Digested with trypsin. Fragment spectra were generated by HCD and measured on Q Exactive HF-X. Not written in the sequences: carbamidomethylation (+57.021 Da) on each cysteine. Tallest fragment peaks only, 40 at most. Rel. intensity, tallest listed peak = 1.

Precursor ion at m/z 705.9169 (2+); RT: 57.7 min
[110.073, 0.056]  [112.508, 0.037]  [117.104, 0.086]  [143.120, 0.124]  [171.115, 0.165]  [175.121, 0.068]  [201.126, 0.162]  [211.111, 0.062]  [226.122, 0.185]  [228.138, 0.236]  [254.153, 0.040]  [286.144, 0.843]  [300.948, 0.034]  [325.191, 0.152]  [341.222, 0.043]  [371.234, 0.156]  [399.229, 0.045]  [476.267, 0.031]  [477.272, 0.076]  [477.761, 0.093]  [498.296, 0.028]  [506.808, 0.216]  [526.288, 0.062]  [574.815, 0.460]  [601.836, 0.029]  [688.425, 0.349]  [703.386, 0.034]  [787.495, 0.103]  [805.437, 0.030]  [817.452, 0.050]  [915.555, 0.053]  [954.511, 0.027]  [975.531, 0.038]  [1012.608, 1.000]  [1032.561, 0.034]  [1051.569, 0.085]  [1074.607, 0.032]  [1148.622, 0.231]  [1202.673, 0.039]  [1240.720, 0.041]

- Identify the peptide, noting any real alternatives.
  AVDIPQVPFVAVR
Estimated confidence: very strong, 99%

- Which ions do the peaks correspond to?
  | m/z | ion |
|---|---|
| 143.120 | a2 |
| 171.115 | b2 |
| 175.121 | y1 |
| 226.122 | int. PQ |
| 286.144 | b3 |
| 325.191 | int. PQV |
| 371.234 | a4 |
| 399.229 | b4 |
| 498.296 | y9-NH3 2+ |
| 506.808 | y9 2+ |
| 688.425 | y6 |
| 787.495 | y7 |
| 915.555 | y8 |
| 1012.608 | y9 |
| 1240.720 | y11 |
Looks chimeric with: VQIVSDHGPVIGVIASVPPHLLSEAER (4+, m/z 705.65): b2 228.138, b3 341.222, y7 817.452, y8 954.511, b10 1032.561, y9 1051.569, y10 1148.622, b12 1202.673